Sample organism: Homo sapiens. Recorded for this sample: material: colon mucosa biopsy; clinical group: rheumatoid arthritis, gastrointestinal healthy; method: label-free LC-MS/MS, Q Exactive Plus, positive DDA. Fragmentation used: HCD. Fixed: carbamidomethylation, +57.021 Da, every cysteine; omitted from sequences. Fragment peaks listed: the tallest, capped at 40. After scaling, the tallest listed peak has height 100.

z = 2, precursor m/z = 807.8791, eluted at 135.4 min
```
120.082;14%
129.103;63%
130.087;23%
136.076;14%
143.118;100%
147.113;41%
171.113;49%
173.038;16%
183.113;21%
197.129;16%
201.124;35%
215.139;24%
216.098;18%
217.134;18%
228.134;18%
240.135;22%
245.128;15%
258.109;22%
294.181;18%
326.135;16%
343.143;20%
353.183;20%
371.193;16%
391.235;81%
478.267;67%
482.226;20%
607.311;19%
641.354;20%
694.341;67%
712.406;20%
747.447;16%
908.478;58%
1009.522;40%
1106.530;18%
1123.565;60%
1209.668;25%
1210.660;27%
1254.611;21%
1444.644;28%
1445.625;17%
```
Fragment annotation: 147.113 -> y1 +K, 294.181 -> y2 +F, 391.235 -> y3 +P, 478.267 -> y4 +S, 607.311 -> y5 +E, 694.341 -> y6 +S, 908.478 -> y8 +TL, 1009.522 -> y9 +T, 1123.565 -> y10 +N, 1254.611 -> y11 +M, 201.124 -> b2 +IS, 129.103 -> y1-H2O, 130.087 -> y1-NH3, 1106.530 -> y10-NH3, 183.113 -> b2-H2O, 343.143 -> b3-H2O, 197.129 -> int(TL-H2O), 215.139 -> int(TL), 216.098 -> int(NT), 217.134 -> int(PF-CO), 245.128 -> int(PF), 120.082 -> F immonium
Proposed peptide: ISCMNTTLSESPFK (confidence 99%)
PTMs: only the fixed ones
Elemental formula: C68H111N17O24S2
Calculated monoisotopic mass: 1613.7429 Da
Precursor error: +0.4 ppm
Explained intensity: 62%
Bond coverage: 11 of 13
Source protein: Inorganic pyrophosphatase (PPA1, Q15181)
Protein's organism: Homo sapiens
Neutral mass: 1613.744 Da
Order taken from the database: I1-S2, T7-L8